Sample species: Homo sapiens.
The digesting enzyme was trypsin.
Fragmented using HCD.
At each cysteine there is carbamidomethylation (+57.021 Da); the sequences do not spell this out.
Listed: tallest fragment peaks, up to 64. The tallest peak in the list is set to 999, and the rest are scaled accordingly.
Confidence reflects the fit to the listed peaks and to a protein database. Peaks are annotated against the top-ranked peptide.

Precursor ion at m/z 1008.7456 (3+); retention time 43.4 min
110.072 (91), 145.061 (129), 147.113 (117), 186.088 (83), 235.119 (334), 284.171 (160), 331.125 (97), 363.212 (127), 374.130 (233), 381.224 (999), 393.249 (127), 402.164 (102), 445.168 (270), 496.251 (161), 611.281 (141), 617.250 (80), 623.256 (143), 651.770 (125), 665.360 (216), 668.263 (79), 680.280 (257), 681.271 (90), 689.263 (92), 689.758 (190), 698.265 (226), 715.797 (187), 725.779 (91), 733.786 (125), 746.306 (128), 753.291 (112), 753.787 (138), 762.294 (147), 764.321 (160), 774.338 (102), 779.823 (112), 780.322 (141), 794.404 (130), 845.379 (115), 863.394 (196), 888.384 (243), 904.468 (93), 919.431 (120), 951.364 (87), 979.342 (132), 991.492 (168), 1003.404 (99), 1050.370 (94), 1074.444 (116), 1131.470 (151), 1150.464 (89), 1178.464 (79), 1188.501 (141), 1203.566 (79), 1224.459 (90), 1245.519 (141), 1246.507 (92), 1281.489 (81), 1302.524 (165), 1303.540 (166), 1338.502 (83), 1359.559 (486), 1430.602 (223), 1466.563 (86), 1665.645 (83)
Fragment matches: 147.113 y1 +K; 284.171 y2 +H; 381.224 y3 +P; 496.251 y4 +D; 611.281 y5 +D; 774.338 y6 +Y; 888.384 y7 +N; 1074.444 y9 +GE; 1131.470 y10 +G; 1188.501 y11 +G; 1245.519 y12 +G; 623.256 y12^2; 1302.524 y13 +G; 651.770 y13^2; 1359.559 y14 +G; 680.280 y14^2; 1430.602 y15 +A; 715.797 y15^2; 779.823 y17^2 +GA; 145.061 b1 +(+43.01)-T; 374.130 b3 +DN; 445.168 b4 +A; 1224.459 b14; 1281.489 b15 +G; 1338.502 b16 +G; 698.265 b17^2 +G; 1466.563 b18 +A; 733.786 b18^2; 762.294 b19^2 +G; 1665.645 b21 +AA; 363.212 y3-H2O; 979.342 b10-NH3; 689.263 b17-H2O^2; 689.758 b17-NH3^2; 753.291 b19-H2O^2; 753.787 b19-NH3^2; 186.088 NA internal; 235.119 PH internal; 110.072 imm. H; 780.322 y17^2 iso1
ID: (+43.01)-TDNAGDQHGGGGGGGGGAGAAGGGGGGENYDDPHK (very strong)
Chemical formula: C117H170N44O52
Monoisotopic mass: 3023.2011 Da
Mass error: +4.6 ppm